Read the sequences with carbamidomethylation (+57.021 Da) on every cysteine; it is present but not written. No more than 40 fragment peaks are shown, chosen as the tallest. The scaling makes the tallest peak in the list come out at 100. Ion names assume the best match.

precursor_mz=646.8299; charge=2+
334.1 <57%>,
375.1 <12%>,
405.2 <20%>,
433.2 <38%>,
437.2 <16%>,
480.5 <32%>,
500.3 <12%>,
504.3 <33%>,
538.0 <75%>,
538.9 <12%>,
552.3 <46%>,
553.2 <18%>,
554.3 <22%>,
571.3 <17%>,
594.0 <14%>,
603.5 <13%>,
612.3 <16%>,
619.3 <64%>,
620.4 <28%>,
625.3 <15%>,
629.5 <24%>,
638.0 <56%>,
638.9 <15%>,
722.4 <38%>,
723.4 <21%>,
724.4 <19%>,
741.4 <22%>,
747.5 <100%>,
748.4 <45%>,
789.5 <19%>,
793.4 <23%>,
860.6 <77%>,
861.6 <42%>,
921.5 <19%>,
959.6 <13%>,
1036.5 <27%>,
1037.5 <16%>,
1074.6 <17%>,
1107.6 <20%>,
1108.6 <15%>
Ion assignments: 747.5 (y6) | 860.6 (y7) | 538.0 (y9²⁺) | 619.3 (y5) | 334.1 (b3) | 638.0 (precursor-H2O²⁺) | 748.4 (y6 isotope) | 861.6 (y7 isotope) | 433.2 (b4) | 504.3 (y4) | 480.5 (y8²⁺) | 620.4 (y5 isotope) | 405.2 (a4) | 789.5 (b7) | 1074.6 (y9) | 603.5 (y10²⁺) | 959.6 (y8) | 375.1 (y3)
Hits:
1. SMDVIKDELSR	0.99
Chemical formula: C53H93N15O20S; Calculated monoisotopic mass: 1291.6442 Da; Backbone bonds with an ion: 8 of 10; Residues the ladder does not order: L9-R11

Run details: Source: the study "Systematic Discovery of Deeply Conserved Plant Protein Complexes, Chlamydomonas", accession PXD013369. The sample under study is from Chlamydomonas reinhardtii. Sample details: run type: fraction series; strain: UTEX 2337 (cell wall-less); material: whole cells; extract: nuclear extract (CelLytic PN kit); method: size exclusion fractionation (BioSep-SEC-s4000), Orbitrap Fusion; fraction: 27. Enzyme: trypsin. Fragment m/z values are accurate only to about 0.5.